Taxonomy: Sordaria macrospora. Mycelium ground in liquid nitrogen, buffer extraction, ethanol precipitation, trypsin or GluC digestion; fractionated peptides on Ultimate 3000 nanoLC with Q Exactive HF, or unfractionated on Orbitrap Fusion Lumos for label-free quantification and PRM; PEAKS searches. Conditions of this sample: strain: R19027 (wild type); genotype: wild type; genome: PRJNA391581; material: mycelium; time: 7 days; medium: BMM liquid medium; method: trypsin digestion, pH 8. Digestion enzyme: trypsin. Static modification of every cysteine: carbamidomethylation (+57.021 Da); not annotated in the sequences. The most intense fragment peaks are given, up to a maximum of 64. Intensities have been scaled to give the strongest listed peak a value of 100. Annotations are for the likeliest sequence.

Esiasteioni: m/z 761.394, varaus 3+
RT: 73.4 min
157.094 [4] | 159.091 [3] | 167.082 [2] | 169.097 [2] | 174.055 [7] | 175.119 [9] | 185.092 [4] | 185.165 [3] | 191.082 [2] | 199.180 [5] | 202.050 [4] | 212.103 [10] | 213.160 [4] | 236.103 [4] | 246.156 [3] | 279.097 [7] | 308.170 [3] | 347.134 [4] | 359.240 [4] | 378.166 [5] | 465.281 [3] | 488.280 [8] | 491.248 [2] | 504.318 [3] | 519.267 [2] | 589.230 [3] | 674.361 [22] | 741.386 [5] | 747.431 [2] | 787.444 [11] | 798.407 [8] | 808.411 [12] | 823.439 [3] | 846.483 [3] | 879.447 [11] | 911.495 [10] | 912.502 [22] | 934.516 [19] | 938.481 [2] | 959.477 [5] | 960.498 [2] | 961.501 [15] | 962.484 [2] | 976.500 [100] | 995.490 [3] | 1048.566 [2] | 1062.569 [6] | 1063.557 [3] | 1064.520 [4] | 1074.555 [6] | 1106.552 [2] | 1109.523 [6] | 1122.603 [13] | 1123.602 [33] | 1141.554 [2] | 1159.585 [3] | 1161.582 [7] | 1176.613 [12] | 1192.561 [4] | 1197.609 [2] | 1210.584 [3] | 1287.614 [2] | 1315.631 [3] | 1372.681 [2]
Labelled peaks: {"y8": 976.500, "b10": 1122.603, "y6": 808.411, "y7": 879.447, "b8": 911.495, "y1": 175.119, "b7": 798.407, "b2": 279.097, "b3": 378.166, "y8-NH3": 959.477, "b6": 741.386, "int. IHG": 308.170, "imm(W)": 159.091, "b4": 491.248}
Match: YDVIIHGLPNPSPAGNYWIR
Confidence: 99%
Chemical formula: C107H156N28O28
Calculated mass: 2281.1644 Da
Share of listed intensity explained: 40%
Protein match: Multicopper oxidase (SMACR_09228, A0A8S8ZGI2)
Species: Sordaria macrospora
Neutral mass: 2281.160 Da
Stretches of unproven order: Y1-D2, I5-H6, P9-N10, P11-S12, G15-I19
Likely also present: IITHPNFNGNTLDNDIMLIK [z=3] - b4 465.281, y4 504.318, b7 823.439, y8 961.501